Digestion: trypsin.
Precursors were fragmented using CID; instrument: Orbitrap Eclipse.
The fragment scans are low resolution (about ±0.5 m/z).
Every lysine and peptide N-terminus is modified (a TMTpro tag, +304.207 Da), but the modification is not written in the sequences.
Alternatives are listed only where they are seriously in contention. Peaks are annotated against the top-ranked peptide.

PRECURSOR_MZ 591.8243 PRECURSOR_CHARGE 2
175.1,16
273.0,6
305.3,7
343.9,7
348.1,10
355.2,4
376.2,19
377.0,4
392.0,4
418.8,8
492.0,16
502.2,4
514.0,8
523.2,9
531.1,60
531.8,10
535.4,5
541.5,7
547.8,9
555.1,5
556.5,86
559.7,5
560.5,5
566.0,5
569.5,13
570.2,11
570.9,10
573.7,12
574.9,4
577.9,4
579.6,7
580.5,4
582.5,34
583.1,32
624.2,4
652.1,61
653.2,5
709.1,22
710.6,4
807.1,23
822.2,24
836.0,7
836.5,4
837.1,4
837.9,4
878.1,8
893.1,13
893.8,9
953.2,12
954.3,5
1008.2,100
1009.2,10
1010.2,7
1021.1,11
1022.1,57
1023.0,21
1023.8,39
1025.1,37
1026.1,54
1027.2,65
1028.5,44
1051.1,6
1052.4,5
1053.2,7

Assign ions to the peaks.
175.1 is y1 +R; 531.1 is y5; 807.1 is y7 +FE; 376.2 is b1 +A; 523.2 is b2 +F; 652.1 is b3 +E; 709.1 is b4 +G; 822.2 is b5 +L; 893.1 is b6 +A; 1008.2 is b7 +D; 273.0 is y2-NH3; 343.9 is y3-NH3; 514.0 is y5-NH3; 348.1 is a1; 624.2 is a3; 582.5 is p-H2O++; 653.2 is b3 iso1; 1009.2 is b7 iso1

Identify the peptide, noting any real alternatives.
AFEGLADR
ID confidence: 0.99
Alternatives: nothing close